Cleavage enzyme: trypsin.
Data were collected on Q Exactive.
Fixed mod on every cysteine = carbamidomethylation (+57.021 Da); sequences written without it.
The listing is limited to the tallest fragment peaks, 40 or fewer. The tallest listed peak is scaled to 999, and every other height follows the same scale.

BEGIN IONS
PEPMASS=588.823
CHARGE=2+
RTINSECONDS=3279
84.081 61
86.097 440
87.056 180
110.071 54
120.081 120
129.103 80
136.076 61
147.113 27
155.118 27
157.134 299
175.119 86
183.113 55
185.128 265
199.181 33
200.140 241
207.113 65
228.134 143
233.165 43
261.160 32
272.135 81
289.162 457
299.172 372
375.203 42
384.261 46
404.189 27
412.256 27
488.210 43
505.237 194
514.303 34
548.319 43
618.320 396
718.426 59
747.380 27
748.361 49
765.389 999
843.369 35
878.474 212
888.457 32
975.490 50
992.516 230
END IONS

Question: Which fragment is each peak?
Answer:
175.119 → y1+ +R
289.162 → y2+ +N
404.189 → y3+ +D
505.237 → y4+ +T
618.320 → y5+ +I
765.389 → y6+ +F
878.474 → y7+ +I
992.516 → y8+ +N
185.128 → b2+ +AL
299.172 → b3+ +N
412.256 → b4+ +I
272.135 → y2-NH3+
488.210 → y4-NH3+
747.380 → y6-H2O+
748.361 → y6-NH3+
975.490 → y8-NH3+
157.134 → a2+
384.261 → a4+
200.140 → int. LN-CO
228.134 → int. LN
233.165 → int. IF-CO
261.160 → int. IF
375.203 → int. NIF
86.097 → immonium L/I
87.056 → immonium N
120.081 → immonium F

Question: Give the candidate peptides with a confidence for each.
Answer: ALNIFITDNR (0.99)